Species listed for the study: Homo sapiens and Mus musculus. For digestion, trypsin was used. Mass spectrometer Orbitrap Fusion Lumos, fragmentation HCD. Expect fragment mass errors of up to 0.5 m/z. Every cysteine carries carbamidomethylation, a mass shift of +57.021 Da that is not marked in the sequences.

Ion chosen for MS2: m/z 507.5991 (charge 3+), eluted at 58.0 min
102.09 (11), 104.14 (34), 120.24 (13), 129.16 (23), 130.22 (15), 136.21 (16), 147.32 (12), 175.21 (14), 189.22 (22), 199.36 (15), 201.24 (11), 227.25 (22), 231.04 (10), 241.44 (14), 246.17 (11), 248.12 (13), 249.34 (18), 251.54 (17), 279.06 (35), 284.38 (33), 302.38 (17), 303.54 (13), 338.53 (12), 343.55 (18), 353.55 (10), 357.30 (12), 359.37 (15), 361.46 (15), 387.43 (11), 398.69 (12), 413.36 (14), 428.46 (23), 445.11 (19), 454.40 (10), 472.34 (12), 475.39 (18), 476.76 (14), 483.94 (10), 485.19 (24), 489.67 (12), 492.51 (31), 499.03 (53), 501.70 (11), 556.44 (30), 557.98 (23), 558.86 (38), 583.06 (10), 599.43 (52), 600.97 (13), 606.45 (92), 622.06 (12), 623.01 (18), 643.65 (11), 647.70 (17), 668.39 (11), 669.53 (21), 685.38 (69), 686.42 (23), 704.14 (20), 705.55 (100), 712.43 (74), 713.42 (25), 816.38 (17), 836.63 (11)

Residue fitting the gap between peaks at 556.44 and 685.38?
The observed gap, 128.94, agrees with the residue mass of glutamate (E), 129.04.

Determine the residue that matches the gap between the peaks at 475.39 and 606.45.
The two peaks differ by 131.06; this matches methionine (M), residue mass 131.04.

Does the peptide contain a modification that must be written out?
No.

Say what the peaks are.
147.32: y1 | 361.46: y3 | 475.39: y4 | 606.45: y5 | 705.55: y6 | 353.55: y6^2 | 836.63: y7 | 583.06: y10^2 | 357.30: b3 | 556.44: b5 | 279.06: b5^2 | 685.38: b6 | 343.55: b6^2 | 129.16: y1-H2O | 227.25: b2-NH3 | 104.14: imm(M) | 686.42: b6 13C

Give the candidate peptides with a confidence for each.
KDIAQEMVMNLTK
Confidence: 99%